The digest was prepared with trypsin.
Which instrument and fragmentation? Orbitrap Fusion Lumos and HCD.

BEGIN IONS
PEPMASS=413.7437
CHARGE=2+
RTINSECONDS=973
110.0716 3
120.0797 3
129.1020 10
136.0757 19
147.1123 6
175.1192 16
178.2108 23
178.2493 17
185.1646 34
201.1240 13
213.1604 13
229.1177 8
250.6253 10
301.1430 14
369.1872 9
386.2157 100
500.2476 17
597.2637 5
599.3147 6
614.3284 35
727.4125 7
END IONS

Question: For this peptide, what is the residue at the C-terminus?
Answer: Arginine (R)

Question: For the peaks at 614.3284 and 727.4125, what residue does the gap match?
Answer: The gap is 113.0841, which matches leucine or isoleucine (L/I), residue mass 113.0841.

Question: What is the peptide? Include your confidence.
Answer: VLIDPNR 0.90

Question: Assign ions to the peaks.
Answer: 175.1192 is y1 | 185.1646 is a2 | 201.1240 is internal ID-CO | 213.1604 is b2 | 229.1177 is internal ID | 369.1872 is y3-NH3 | 386.2157 is y3 | 614.3284 is y5 | 727.4125 is y6

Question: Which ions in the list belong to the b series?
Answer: b2.

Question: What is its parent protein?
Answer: Uncharacterized protein (I4F81_002158, A0ACC3BNJ2, Pyropia yezoensis), residues 121 to 127.